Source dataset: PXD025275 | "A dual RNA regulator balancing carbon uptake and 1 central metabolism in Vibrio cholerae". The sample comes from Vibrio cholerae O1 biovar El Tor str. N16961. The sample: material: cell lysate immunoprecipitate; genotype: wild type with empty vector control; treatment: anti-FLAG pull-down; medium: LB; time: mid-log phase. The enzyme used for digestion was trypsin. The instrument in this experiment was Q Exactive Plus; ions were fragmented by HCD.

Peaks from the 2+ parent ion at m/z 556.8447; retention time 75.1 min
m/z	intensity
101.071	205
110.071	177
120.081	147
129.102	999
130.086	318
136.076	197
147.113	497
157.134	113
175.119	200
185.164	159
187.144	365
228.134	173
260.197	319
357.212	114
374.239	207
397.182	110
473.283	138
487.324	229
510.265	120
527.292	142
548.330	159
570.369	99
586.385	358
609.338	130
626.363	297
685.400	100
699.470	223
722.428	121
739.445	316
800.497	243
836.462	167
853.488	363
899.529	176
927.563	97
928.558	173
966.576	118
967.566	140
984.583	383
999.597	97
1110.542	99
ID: KGNNLVLNLK (very strong, 99%)
Mods: none | Calculated mass: 1111.6713 Da | Backbone bonds with an ion: 8 of 9 | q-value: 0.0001 | Protein: ParB family protein (VC_A1114, Q9KKJ3) | Taxon: Vibrio cholerae | Order not shown by the fragments: none
Fragment ions: 147.11 is y1+, 260.20 is y2+, 374.24 is y3+, 487.32 is y4+, 699.47 is y6+, 927.56 is y8+, 984.58 is y9+, 527.29 is b5+, 626.36 is b6+, 739.45 is b7+, 853.49 is b8+, 966.58 is b9+, 129.10 is y1-H2O+, 130.09 is y1-NH3+, 357.21 is y3-NH3+, 967.57 is y9-NH3+, 397.18 is b4-NH3+, 510.27 is b5-NH3+, 609.34 is b6-NH3+, 836.46 is b8-NH3+, 548.33 is parent-NH3++, 228.13 is int NL